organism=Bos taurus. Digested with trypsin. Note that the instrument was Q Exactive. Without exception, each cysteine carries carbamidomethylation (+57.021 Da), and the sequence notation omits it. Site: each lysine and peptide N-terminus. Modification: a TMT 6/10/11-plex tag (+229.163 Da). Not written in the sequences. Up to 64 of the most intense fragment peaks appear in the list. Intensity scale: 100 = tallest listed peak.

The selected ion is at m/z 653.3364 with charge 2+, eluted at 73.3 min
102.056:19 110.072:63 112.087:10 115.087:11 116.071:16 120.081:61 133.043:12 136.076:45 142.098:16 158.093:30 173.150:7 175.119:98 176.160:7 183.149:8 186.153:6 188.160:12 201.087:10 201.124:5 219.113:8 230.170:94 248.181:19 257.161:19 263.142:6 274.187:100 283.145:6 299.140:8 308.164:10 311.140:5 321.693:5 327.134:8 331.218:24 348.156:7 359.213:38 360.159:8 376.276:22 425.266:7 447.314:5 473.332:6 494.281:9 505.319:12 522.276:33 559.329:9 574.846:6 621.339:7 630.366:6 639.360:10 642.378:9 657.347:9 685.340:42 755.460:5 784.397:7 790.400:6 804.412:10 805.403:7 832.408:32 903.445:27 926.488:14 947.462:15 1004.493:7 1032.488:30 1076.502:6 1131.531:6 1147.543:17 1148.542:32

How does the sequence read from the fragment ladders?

In neutral form, the 2+ precursor at m/z 653.3364 has a mass of 1304.658 Da.

y ladder, read from the C-terminal end, beginning with water plus a proton (19.018):
y1 175.119: +156.101 = R
y2 274.187: +99.068 = V
y(n) 621.339: +347.152 = a stretch of undetermined residues
y(n) 784.397: +163.058 = Y
y(n) 947.462: +163.065 = Y
From the last y ion to the whole peptide (MH+): 358.20 = E with the terminal +229.16

In the b series, reading runs from the N-terminus and begins at a proton (1.007):
b1 359.213: +358.206 = E with the terminal +229.16
b2 522.276: +163.063 = Y
b3 685.340: +163.064 = Y
b4 832.408: +147.068 = F
b5 903.445: +71.037 = A
b6 1032.488: +129.043 = E
From the end of the b ladder to the whole peptide (MH+, less water): 255.17 = tentatively R + V, order unknown

Assigned peptide EYYFAEVR, theoretical mass 1304.660 Da.

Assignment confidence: very high
Labelled peaks:
Imm-E	102.056
Imm-R-NH3	112.087
Imm-F	120.081
Imm-Y	136.076
y1-NH3	158.093
y1	175.119
internal-AE	201.087
internal-FA	219.113
tag ion	230.170
y2-NH3	257.161
y2	274.187
internal-YF-CO	283.145
internal-YY-CO	299.140
internal-YF	311.140
internal-YY	327.134
a1	331.218
internal-FAE	348.156
b1	359.213
a2	494.281
b2	522.276
y5	621.339
a3	657.347
b3	685.340
y6	784.397
a4	804.412
b4	832.408
b5	903.445
y7	947.462
a6	1004.493
b6	1032.488